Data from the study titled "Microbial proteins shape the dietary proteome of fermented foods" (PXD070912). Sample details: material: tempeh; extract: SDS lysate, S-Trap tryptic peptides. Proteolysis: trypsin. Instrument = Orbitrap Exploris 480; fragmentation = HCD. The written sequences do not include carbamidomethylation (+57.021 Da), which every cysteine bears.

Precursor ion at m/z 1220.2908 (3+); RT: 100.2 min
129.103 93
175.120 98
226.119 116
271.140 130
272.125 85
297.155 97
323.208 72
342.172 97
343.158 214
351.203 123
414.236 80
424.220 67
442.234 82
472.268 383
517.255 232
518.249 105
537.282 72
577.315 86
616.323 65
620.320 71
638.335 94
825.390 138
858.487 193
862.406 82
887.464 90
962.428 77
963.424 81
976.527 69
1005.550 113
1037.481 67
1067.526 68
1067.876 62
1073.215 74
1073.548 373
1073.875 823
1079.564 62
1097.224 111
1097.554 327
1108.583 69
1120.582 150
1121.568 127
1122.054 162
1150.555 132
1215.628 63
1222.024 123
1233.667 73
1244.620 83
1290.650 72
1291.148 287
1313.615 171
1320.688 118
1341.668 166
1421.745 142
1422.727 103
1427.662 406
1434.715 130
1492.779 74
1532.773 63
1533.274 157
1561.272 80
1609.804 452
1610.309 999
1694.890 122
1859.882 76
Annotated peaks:
175.120  y1
226.119  int APG
271.140  b3
297.155  int QPA
351.203  int PGPV
424.220  b5-NH3
517.255  y4
577.315  b7-H2O
616.323  y5
638.335  int PGPVWT
962.428  y8
963.424  y8 isotope
1122.054  y20++
1291.148  y23++
1341.668  y24++
1434.715  y25++
1532.773  y27++
1533.274  y27++ isotope
1561.272  y28++
1609.804  y29++
1610.309  y29++ isotope
1694.890  y31++
1859.882  y16
ID: VNGVAPGPVWTPIQPASKPAEMIQN(deam)LGCEVPMNR
Estimated probability: 60%
Competing matches: VNGVAPGPVWTPIQPASKPAEMIQ(deam)NLGCEVPMNR, probability 20%